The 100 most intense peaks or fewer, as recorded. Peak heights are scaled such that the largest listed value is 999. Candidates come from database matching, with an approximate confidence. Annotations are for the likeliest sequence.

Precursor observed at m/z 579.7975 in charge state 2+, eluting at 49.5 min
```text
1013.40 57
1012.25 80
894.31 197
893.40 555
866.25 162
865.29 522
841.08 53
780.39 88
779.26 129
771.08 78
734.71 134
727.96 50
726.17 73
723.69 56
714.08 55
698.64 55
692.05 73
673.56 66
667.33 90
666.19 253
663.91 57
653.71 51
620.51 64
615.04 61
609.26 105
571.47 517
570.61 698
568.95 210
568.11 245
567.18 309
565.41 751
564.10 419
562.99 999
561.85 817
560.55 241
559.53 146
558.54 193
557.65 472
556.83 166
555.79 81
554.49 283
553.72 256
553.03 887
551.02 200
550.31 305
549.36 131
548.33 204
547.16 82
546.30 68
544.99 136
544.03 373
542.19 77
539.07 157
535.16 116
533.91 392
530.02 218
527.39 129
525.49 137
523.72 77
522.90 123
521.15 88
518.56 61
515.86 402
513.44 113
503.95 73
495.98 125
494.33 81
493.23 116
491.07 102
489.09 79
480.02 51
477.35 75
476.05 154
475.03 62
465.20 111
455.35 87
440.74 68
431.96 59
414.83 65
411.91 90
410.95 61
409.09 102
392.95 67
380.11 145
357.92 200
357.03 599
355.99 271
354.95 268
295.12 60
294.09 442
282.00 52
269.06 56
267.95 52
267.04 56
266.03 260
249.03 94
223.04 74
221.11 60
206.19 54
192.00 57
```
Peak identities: y2 (294.09), y3 (409.09), y5 (609.26), y6 (666.19), y7 (779.26), y8 (893.40), y9^2+ (515.86), b2 (266.03), b3 (380.11), b4 (493.23), b5 (550.31), b8 (865.29), a4 (465.20), precursor-H2O^2+ (570.61), y6 isotope (667.33), b8 isotope (866.25), y8 isotope (894.31)
Leading candidate: [Carbamidomethyl]-AHNLGSIDFK 0.65
Measured neutral mass: 1157.580 Da

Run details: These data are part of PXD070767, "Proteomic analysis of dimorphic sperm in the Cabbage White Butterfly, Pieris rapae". Source organism: Pieris rapae rapae. Sample conditions: health: wild-caught adult male. The digesting enzyme was trypsin. The peptide ions were fragmented by CID; the mass spectrometer was Orbitrap Fusion Lumos. Fragment m/z values are accurate only to about 0.5.